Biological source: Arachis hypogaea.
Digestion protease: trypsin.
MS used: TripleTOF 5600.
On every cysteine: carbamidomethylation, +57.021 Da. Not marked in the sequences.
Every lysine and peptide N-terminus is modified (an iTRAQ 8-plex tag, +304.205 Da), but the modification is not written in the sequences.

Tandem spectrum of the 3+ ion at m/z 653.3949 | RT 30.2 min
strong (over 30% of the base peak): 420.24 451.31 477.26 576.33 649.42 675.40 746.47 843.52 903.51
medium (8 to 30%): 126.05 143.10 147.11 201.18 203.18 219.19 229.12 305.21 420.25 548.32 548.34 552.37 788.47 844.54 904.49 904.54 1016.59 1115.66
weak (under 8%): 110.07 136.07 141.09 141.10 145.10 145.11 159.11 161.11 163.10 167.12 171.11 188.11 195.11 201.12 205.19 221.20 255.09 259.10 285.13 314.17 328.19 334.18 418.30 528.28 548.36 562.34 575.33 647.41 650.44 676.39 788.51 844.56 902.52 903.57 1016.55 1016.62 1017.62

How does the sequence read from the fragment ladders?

The precursor at m/z 653.3949 with charge 3+ has a neutral mass of 1957.163 Da.

y ions in order from the C-terminus, measured from water plus a proton (19.018):
y1 451.31: +432.29 = K(+304.21)
y2 552.37: +101.06 = T
y3 649.42: +97.05 = P
y4 746.47: +97.05 = P
y5 843.52: +97.05 = P
Going from the last y ion to the whole peptide (MH+): 1114.65 = an unresolved gap

b series (read from the N-terminus; start 1.007, a proton):
b1 420.24: +419.23 = D with the terminal +304.21
b2 477.26: +57.02 = G
b3 576.33: +99.07 = V
b4 675.40: +99.07 = V
b5 788.47: +113.07 = L/I
b6 903.51: +115.04 = D
b7 1016.59: +113.08 = L/I
b8 1115.66: +99.07 = V

Match: DGVVLDLVPPPTK, calculated mass 1957.171 Da. Note that the steps do not separate L from I.

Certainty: firm
Peak labels: internal LD-CO (201.12), internal LD (229.12), cleaved tag (305.21), b1 (420.24), y1 (451.31), b2 (477.26), a3 (548.34), y2 (552.37), b3 (576.33), y3 (649.42), b4 (675.40), y4 (746.47), b5 (788.47), y5 (843.52), b6 (903.51), b7 (1016.59), b8 (1115.66)